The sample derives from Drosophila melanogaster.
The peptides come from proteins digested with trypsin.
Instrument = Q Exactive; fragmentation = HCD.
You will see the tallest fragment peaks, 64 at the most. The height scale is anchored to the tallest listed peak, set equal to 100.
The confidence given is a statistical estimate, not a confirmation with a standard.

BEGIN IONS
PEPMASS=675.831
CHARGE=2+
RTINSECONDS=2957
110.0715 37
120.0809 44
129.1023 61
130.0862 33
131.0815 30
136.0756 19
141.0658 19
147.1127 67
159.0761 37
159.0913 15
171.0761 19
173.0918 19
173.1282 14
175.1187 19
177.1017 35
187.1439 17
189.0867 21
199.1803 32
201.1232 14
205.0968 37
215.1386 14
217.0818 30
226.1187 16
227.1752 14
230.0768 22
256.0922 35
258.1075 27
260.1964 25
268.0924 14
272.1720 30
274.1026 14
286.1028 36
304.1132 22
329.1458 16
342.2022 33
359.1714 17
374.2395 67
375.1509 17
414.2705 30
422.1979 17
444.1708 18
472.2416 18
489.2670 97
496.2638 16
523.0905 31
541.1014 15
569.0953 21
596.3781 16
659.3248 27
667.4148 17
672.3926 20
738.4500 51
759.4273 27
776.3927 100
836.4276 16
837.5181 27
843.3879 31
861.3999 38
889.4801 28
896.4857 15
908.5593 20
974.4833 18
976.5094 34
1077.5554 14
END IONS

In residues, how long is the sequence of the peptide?
It has 11 residues.

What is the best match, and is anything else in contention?
1) GFATLW(ox)YSHPR (strong)

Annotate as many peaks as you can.
immonium H 110.0715 | immonium F 120.0809 | immonium Y 136.0756 | immonium W 159.0913 | y1 175.1187 | a2 177.1017 | b2 205.0968 | y2 272.1720 | b4-H2O 359.1714 | y6-H2O(2+) 422.1979 | y4 496.2638 | y5 659.3248 | y6-H2O 843.3879 | y6 861.3999 | y7 974.4833